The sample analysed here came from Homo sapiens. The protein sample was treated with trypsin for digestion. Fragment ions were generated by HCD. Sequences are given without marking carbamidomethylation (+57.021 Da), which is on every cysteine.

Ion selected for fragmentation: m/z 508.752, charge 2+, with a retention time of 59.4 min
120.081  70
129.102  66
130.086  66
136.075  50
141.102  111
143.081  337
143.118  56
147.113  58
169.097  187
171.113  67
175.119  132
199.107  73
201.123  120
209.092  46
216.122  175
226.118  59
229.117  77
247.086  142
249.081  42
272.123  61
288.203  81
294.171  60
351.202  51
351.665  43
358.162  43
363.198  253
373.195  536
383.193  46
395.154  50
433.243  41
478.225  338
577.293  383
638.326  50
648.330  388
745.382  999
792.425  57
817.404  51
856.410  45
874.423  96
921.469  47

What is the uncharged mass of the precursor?
First m/z − 1.00728, then × 2: 1015.489 Da.

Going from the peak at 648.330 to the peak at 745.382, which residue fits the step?
The interval measures 97.052 and matches proline (P), residue mass 97.053.

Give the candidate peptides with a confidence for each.
(carb)-VEPAVDTSR
ID confidence: confident

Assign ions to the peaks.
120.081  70 unknown
129.102  66 unknown
130.086  66 unknown
136.075  50 unknown
141.102  111 int(PA-28)
143.081  337 b1
143.118  56 int(AV-28)
147.113  58 unknown
169.097  187 int(PA)
171.113  67 int(AV)
175.119  132 y1
199.107  73 unknown
201.123  120 unknown
209.092  46 unknown
216.122  175 unknown
226.118  59 unknown
229.117  77 unknown
247.086  142 unknown
249.081  42 unknown
272.123  61 b2
288.203  81 unknown
294.171  60 unknown
351.202  51 unknown
351.665  43 unknown
358.162  43 unknown
363.198  253 y3
373.195  536 y7^2
383.193  46 int(PAVD)
395.154  50 unknown
433.243  41 unknown
478.225  338 y4
577.293  383 y5
638.326  50 unknown
648.330  388 y6
745.382  999 y7
792.425  57 unknown
817.404  51 unknown
856.410  45 y8-18
874.423  96 y8
921.469  47 unknown

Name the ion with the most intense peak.
The ion at m/z 745.382 is y7, corresponding to the last 7 residues (PAVDTSR), charge 1+.